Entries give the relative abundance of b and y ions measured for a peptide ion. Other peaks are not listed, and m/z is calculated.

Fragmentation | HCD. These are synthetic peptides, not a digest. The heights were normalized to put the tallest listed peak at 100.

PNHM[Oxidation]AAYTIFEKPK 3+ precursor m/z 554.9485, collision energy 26
147.113 ... 7 "y1"
212.103 ... 5 "b2"
244.166 ... 14 "y2"
248.602 ... 1 "b4++"
284.121 ... 11 "b5++"
319.639 ... 22 "b6++"
324.689 ... 16 "y5++"
349.162 ... 2 "b3"
372.261 ... 10 "y3"
381.231 ... 14 "y6++"
401.171 ... 16 "b7++"
431.755 ... 13 "y7++"
451.695 ... 32 "b8++"
496.197 ... 3 "b4"
501.303 ... 22 "y4"
508.237 ... 6 "b9++"
513.287 ... 6 "y8++"
548.805 ... 1 "y9++"
567.234 ... 6 "b5"
581.771 ... 2 "b10++"
638.271 ... 23 "b6"
646.292 ... 2 "b11++"
648.372 ... 100 "y5"
657.842 ... 3 "y11++"
710.340 ... 1 "b12++"
726.371 ... 11 "y12++"
758.866 ... 1 "b13++"
761.456 ... 29 "y6"
783.393 ... 5 "y13++"
801.335 ... 14 "b7"
862.503 ... 21 "y7"
902.383 ... 17 "b8"
1015.467 ... 4 "b9"
1025.567 ... 7 "y8"

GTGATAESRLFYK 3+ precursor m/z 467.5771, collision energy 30
147.113 ... 26 "y1"
159.076 ... 30 "b2"
216.098 ... 2 "b3"
287.135 ... 2 "b4"
310.176 ... 20 "y2"
407.235 ... 15 "y6++"
457.245 ... 6 "y3"
471.756 ... 16 "y7++"
507.274 ... 41 "y8++"
557.798 ... 61 "y9++"
593.317 ... 22 "y10++"
621.828 ... 100 "y11++"
627.809 ... 1 "b12++"
726.430 ... 1 "y5"
813.462 ... 11 "y6"
942.504 ... 15 "y7"
1013.541 ... 13 "y8"
1114.589 ... 5 "y9"

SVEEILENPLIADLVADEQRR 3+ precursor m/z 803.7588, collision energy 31
175.119 ... 10 "y1"
187.108 ... 28 "b2"
316.150 ... 13 "b3"
445.193 ... 33 "b4"
459.279 ... 3 "y3"
493.773 ... 7 "y8++"
558.277 ... 8 "b5"
588.321 ... 8 "y4"
699.889 ... 4 "y12++"
748.415 ... 35 "y13++"
805.436 ... 54 "y14++"
869.958 ... 62 "y15++"
926.500 ... 100 "y16++"
983.042 ... 44 "y17++"
986.538 ... 8 "y8"
1047.563 ... 23 "y18++"
1112.084 ... 24 "y19++"

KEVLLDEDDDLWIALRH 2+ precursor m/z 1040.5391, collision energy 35
156.077 ... 50 "y1"
258.145 ... 55 "b2"
312.178 ... 32 "y2"
357.213 ... 90 "b3"
425.262 ... 35 "y3"
470.297 ... 80 "b4"
496.299 ... 92 "y4"
583.381 ... 44 "b5"
609.383 ... 48 "y5"
698.408 ... 27 "b6"
795.462 ... 50 "y6"
805.894 ... 7 "y13++"
827.451 ... 7 "b7"
908.547 ... 100 "y7"
911.970 ... 7 "y15++"
942.478 ... 11 "b8"
963.004 ... 10 "b16++"
1023.573 ... 51 "y8"
1057.505 ... 7 "b9"
1138.600 ... 49 "y9"
1172.532 ... 11 "b10"
1253.627 ... 42 "y10"
1285.616 ... 10 "b11"
1382.670 ... 40 "y11"
1497.697 ... 57 "y12"
1610.781 ... 10 "y13"

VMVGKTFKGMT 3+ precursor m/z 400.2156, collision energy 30
120.066 ... 100 "y1"
231.116 ... 76 "b2"
251.106 ... 14 "y2"
406.720 ... 22 "y7++"
435.231 ... 74 "y8++"
436.222 ... 65 "y4"
484.765 ... 89 "y9++"
515.301 ... 10 "b5"
550.286 ... 40 "y10++"
583.291 ... 46 "y5"
684.339 ... 83 "y6"
812.433 ... 13 "y7"
869.455 ... 83 "y8"
968.523 ... 17 "y9"

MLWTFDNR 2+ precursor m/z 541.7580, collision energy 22
175.119 ... 1 "y1"
245.132 ... 44 "b2"
289.162 ... 8 "y2"
404.189 ... 6 "y3"
419.696 ... 46 "y6++"
431.211 ... 12 "b3"
476.238 ... 6 "y7++"
532.259 ... 7 "b4"
551.257 ... 21 "y4"
652.305 ... 44 "y5"
679.327 ... 1 "b5"
794.354 ... 1 "b6"
838.384 ... 100 "y6"
951.468 ... 10 "y7"

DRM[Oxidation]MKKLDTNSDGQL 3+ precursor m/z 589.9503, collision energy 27
132.102 ... 94 "y1"
517.760 ... 8 "b8++"
568.284 ... 13 "b9++"
625.305 ... 16 "b10++"
668.821 ... 16 "b11++"
726.334 ... 57 "b12++"
754.845 ... 43 "b13++"
818.875 ... 100 "b14++"

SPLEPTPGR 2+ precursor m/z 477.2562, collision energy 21
175.119 ... 1 "y1"
185.092 ... 11 "b2"
232.140 ... 1 "y2"
264.150 ... 6 "y5++"
298.176 ... 15 "b3"
328.672 ... 1 "y6++"
329.193 ... 3 "y3"
385.214 ... 3 "y7++"
427.219 ... 58 "b4"
430.241 ... 2 "y4"
433.740 ... 16 "y8++"
524.271 ... 1 "b5"
527.294 ... 100 "y5"
625.319 ... 1 "b6"
656.336 ... 18 "y6"
769.420 ... 11 "y7"
779.393 ... 1 "b8"

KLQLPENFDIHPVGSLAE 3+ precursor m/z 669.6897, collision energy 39
148.060 ... 100 "y1"
219.098 ... 32 "y2"
242.186 ... 5 "b2"
370.245 ... 8 "b3"
483.329 ... 19 "b4"
543.285 ... 2 "b9++"
668.356 ... 9 "b11++"
709.424 ... 1 "b6"
716.883 ... 2 "b12++"
766.417 ... 2 "b13++"
794.928 ... 2 "b14++"
823.467 ... 2 "b7"
838.444 ... 3 "b15++"
1085.563 ... 9 "b9"
1198.647 ... 8 "b10"
1335.706 ... 6 "b11"